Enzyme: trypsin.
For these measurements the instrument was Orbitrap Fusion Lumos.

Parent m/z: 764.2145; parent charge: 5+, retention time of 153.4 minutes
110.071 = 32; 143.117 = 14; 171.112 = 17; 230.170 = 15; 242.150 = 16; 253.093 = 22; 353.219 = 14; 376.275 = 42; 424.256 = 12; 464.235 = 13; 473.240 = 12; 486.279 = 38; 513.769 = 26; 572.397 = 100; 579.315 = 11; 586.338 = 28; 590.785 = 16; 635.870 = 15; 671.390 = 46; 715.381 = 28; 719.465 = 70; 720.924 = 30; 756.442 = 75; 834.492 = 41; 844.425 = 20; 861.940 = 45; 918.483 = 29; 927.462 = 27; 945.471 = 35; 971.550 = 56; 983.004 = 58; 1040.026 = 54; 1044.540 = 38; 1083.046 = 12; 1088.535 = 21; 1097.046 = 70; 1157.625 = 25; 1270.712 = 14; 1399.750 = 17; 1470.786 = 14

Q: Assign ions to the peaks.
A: y1 +K(tmt) at 376.275 | y3 +PV at 572.397 | y4 +F at 719.465 | y5 +D at 834.492 | y6 +H at 971.550 | y6 2+ at 486.279 | y9 2+ +VTV at 635.870 | y10 2+ +A at 671.390 | y11 2+ +V at 720.924 | y12 2+ +A at 756.442 | b3 +(tmt)-LEN at 586.338 | b4 +E at 715.381 | b5 +E at 844.425 | b6 +T at 945.471 | b7 +V at 1044.540 | b8 +L at 1157.625 | b9 +L at 1270.712 | b10 +E at 1399.750 | b11 +A at 1470.786 | b13 2+ +HD at 861.940 | b14 2+ +L at 918.483 | b15 2+ +E at 983.004 | b16 2+ +N at 1040.026 | b17 2+ +N at 1097.046 | b6-H2O at 927.462 | b17-NH3 2+ at 1088.535 | int(AV-CO) at 143.117 | int(AV) at 171.112 | int(AVA) at 242.150 | int(HD) at 253.093 | immonium H at 110.071 | intact tag at 230.170

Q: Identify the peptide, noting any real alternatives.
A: (tmt)-LENEETVLLEAHDLENNIAVAVTVHDFPVK(tmt) - 99%

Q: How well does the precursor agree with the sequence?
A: We calculate m/z 764.2143, so the error is +0.3 ppm.

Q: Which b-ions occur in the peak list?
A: b3, b4, b5, b6, b7, b8, b9, b10, b11, b13, b14, b15, b16 and b17.

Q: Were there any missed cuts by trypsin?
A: It has none.